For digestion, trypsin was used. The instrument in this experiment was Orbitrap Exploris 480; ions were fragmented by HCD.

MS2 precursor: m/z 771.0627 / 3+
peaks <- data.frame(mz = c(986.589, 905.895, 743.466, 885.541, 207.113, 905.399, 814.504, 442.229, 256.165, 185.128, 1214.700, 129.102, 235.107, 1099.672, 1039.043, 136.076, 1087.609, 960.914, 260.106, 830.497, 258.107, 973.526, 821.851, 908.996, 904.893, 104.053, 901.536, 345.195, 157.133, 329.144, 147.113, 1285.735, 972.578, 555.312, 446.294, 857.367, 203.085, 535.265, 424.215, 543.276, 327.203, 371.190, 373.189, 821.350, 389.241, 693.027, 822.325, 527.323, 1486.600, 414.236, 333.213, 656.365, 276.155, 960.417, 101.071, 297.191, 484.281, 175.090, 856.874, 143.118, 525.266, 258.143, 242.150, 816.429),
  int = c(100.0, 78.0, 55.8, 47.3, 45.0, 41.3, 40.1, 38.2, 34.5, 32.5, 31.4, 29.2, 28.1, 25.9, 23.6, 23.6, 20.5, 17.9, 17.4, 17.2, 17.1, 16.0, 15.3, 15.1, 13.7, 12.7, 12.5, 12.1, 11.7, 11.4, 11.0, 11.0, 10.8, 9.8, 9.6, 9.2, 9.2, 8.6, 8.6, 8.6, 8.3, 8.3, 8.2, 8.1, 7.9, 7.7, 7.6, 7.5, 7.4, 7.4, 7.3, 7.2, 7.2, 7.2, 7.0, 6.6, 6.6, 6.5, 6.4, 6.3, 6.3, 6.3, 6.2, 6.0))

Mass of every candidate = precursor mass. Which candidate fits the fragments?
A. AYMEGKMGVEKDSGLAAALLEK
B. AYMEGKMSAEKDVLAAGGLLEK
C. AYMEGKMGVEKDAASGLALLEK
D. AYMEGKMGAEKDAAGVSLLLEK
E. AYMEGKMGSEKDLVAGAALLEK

C (AYMEGKMGVEKDAASGLALLEK). For the b and y ions, the match counts are 11 for A, 8 for B, 13 for C, 8 for D and 8 for E.

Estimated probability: 99%
Interpreted peaks: 743.466 -> y7, 207.113 -> a2, 129.102 -> y1-H2O, 235.107 -> b2, 1039.043 -> y20 2+, 136.076 -> imm Y, 1087.609 -> y11, 830.497 -> y8, 258.107 -> internal-DAA, 973.526 -> y19 2+, 908.996 -> y18 2+, 104.053 -> imm M, 901.536 -> y9, 147.113 -> y1, 972.578 -> y10, 389.241 -> y3, 693.027 -> y20 3+, 414.236 -> internal-GVEK, 276.155 -> y2, 258.143 -> y2-H2O, 242.150 -> internal-GLA, 816.429 -> y16 2+
Likely interfering peptide: LAAADITAAPTVLSVK, 2+, precursor 770.95. Ions: 185.128 -> b2, 256.165 -> b3, 327.203 -> b4, 333.213 -> y3, 442.229 -> b5, 446.294 -> y4, 555.312 -> b6, 656.365 -> b7, 814.504 -> y8, 885.541 -> y9, 986.589 -> y10, 1099.672 -> y11, 1214.700 -> y12, 1285.735 -> y13